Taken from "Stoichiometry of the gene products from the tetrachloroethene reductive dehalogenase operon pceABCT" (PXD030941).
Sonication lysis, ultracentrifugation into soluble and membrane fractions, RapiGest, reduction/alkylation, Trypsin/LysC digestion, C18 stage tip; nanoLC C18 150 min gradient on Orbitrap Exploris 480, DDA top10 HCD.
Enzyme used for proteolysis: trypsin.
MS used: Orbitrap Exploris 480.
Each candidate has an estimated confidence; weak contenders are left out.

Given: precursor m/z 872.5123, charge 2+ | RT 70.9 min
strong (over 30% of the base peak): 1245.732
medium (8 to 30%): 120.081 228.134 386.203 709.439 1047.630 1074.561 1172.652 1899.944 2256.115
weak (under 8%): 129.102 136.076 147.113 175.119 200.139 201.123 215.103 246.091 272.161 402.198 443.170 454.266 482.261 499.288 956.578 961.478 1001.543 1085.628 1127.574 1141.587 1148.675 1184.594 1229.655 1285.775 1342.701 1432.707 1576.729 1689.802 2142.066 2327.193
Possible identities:
- SAINIPTPQLPGGIPIR (prob. 90%)
PTMs: none
Calculated monoisotopic mass: 1743.0043 Da
Mass error: +3.3 ppm
Explained intensity: 53%
Bond coverage: 7 of 16
Residues the ladder does not order: S1-I3, P8-L10, P11-I16
Peaks accounted for: 175.119 (y_1+) | 200.139 (internal-IN-CO) | 228.134 (internal-IN) | 272.161 (b_3+) | 386.203 (b_4+) | 482.261 (b_5-NH3+) | 499.288 (b_5+) | 709.439 (y_7+) | 1047.630 (y_10+) | 1148.675 (y_11+) | 1229.655 (b_13-NH3+) | 1245.732 (y_12+)